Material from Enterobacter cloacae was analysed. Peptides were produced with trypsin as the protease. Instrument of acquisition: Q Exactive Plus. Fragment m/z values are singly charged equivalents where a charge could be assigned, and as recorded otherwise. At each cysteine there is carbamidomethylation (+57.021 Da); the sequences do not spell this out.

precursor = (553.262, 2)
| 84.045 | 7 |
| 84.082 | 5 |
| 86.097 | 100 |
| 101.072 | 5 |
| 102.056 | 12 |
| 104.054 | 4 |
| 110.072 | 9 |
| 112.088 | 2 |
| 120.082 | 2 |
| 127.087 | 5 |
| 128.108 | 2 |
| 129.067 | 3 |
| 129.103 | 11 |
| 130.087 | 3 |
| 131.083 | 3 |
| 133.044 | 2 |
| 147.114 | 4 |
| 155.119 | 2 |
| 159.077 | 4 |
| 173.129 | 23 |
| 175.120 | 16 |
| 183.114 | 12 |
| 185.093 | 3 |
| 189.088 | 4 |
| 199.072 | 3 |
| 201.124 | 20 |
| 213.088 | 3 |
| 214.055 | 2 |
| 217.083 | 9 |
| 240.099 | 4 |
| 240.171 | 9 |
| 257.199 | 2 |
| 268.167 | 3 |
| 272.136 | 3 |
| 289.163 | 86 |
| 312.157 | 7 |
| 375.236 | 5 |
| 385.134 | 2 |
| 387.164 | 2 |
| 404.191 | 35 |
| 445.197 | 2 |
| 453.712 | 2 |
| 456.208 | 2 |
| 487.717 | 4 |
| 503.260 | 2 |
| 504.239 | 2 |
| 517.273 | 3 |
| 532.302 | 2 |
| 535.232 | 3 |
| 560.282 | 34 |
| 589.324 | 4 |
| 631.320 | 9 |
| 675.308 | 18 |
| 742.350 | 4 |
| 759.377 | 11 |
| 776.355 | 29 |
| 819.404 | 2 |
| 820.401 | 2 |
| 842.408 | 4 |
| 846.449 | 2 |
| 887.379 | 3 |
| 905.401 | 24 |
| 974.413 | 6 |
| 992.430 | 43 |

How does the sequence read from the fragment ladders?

The precursor at m/z 553.262 with charge 2+ has a neutral mass of 1104.509 Da.

The y ions, taken from the C-terminus, build up from water plus a proton (19.018):
y1 175.120: +156.102 = R
y2 289.163: +114.043 = N
y3 404.191: +115.028 = a mass that would fit D
y4 503.260: +99.069 = V
y5 560.282: +57.022 = G
y6 675.308: +115.026 = D
y7 776.355: +101.047 = T
y8 905.401: +129.046 = E
y9 992.430: +87.029 = S
End of the y ladder to MH+: 113.09 = L/I

Putting the steps together: LSETDGV[115.028 Da]NR. This is not a full sequence. L = Leu or Ile.

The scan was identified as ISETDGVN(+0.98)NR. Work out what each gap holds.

115.028 Da is N(+0.98), whose residues add up to 115.027.
Total: 1104.505 Da calculated, 1104.509 Da from the precursor.

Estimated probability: 98%
Assignments: 84.045 [imm E-H2O] | 86.097 [imm L/I] | 102.056 [imm E] | 112.088 [imm R-NH3] | 173.129 [a2] | 175.120 [y1] | 183.114 [b2-H2O] | 189.088 [SE-CO internal] | 199.072 [SE-H2O internal] | 201.124 [b2] | 217.083 [SE internal] | 272.136 [y2-NH3] | 289.163 [y2] | 312.157 [b3-H2O] | 387.164 [y3-NH3] | 404.191 [y3] | 487.717 [y9-H2O 2+] | 503.260 [y4] | 560.282 [y5] | 675.308 [y6] | 776.355 [y7] | 905.401 [y8] | 974.413 [y9-H2O] | 992.430 [y9]